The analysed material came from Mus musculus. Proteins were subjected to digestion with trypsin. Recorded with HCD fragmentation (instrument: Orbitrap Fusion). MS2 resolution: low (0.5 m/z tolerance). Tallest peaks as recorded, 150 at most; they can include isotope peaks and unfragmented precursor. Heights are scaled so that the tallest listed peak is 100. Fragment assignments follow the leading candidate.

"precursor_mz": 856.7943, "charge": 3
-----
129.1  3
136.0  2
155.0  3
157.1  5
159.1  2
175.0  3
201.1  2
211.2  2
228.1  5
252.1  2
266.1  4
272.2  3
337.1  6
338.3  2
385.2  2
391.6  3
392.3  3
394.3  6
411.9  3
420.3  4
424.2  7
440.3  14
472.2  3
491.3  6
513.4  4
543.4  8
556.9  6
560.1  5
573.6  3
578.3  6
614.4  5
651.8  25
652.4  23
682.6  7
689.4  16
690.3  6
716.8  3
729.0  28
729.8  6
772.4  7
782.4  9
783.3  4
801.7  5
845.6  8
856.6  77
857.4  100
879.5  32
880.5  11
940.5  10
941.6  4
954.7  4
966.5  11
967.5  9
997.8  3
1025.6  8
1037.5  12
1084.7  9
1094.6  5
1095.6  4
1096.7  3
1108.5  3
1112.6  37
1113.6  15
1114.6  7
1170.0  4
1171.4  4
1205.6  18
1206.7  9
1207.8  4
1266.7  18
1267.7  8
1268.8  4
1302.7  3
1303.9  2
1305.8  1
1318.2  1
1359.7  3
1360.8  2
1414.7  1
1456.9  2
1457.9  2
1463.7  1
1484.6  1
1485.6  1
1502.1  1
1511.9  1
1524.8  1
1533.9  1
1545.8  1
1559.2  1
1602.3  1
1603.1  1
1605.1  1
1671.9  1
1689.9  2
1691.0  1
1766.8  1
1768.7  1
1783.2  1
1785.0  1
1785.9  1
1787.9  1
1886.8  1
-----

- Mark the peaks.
  175.0 -> y(1) +R; 272.2 -> y(2) +P; 543.4 -> y(5) +PSS; 614.4 -> y(6) +A; 782.4 -> y(8) +PA; 391.6 -> y(8)++; 879.5 -> y(9) +P; 440.3 -> y(9)++; 966.5 -> y(10) +S; 1037.5 -> y(11) +A; 1108.5 -> y(12) +A; 1205.6 -> y(13) +P; 1302.7 -> y(14) +P; 651.8 -> y(14)++; 1359.7 -> y(15) +G; 1456.9 -> y(16) +P; 729.0 -> y(16)++; 772.4 -> y(17)++ +S; 940.5 -> y(21)++; 1171.4 -> y(26)++; 228.1 -> b(2) +RA; 689.4 -> b(7); 954.7 -> b(10) +PPA; 1025.6 -> b(11) +A; 513.4 -> b(11)++; 1112.6 -> b(12) +S; 556.9 -> b(12)++; 1266.7 -> b(14) +PG; 682.6 -> b(15)++ +P; 1689.9 -> b(19); 845.6 -> b(19)++; 157.1 -> y(1)-H2O; 211.2 -> b(2)-NH3; 1094.6 -> b(12)-H2O; 129.1 -> a(1); 690.3 -> b(7) M+1; 783.3 -> y(8) M+1; 880.5 -> y(9) M+1; 1113.6 -> b(12) M+1; 1267.7 -> b(14) M+1; 1303.9 -> y(14) M+1; 1360.8 -> y(15) M+1; 1457.9 -> y(16) M+1; 1691.0 -> b(19) M+1

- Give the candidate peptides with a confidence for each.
  RAPPGPLPPAASPGPPAASPPAAPSSPR
Reliability: high

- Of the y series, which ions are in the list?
  y1, y2, y5, y6, y8, y9, y10, y11, y12, y13, y14, y15, y16, y17, y21 and y26.

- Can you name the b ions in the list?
  b2, b7, b10, b11, b12, b14, b15 and b19.

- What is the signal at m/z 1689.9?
  The ion b(19) gives the peak at m/z 1689.9; it corresponds to the first 19 residues (RAPPGPLPPAASPGPPAAS), charge 1+.

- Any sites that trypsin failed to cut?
  1, on the C-terminal side of R1.